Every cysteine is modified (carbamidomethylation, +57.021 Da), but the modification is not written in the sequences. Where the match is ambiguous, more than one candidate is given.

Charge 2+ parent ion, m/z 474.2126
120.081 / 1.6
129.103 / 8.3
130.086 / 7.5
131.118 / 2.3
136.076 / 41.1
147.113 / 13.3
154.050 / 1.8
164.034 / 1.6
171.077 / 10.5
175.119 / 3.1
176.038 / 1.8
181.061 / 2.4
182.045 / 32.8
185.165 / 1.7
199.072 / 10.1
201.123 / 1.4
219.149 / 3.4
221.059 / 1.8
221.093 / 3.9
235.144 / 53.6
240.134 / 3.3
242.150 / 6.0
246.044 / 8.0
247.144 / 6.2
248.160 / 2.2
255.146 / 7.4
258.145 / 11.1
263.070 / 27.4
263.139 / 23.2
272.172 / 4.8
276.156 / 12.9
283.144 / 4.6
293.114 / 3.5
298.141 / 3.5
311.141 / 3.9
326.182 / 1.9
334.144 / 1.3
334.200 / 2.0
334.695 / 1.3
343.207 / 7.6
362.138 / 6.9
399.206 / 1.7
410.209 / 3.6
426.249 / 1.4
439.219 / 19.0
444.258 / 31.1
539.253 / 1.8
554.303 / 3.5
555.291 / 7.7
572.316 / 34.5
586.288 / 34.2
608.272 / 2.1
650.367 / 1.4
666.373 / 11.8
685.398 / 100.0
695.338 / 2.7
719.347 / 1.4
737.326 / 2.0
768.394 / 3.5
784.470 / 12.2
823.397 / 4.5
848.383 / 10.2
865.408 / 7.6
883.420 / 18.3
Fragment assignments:
147.113 → y1
276.156 → y2
439.219 → y3
586.288 → y4
263.070 → b2
362.138 → b3
129.103 → y1-18
130.086 → y1-17
258.145 → y2-18
768.394 → y6-64
199.072 → b2-64
298.141 → b3-64
608.272 → b5-64
334.144 → a3
410.209 → VFY internal
539.253 → VFYE internal
120.081 → immonium F
136.076 → immonium Y
Leading candidate: DM[+15.9949]VFYEK [near certain]
Molecular formula: C43H62N8O14S | Share of listed intensity explained: 31% | Bond coverage: 5 of 6 | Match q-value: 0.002 | Neutral mass: 946.411 Da

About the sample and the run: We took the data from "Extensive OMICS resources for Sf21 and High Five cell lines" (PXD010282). The study covers Spodoptera frugiperda and Trichoplusia ni. Experimental condition: strain: High Five; material: cells; extract: tryptic peptides, high pH reversed-phase prefractionated; method: MaxQuant Andromeda peak list, HCD FTMS. Protease used: trypsin. Peaks come from MaxQuant's processed lists, in which most multiply charged fragments are given as 1+.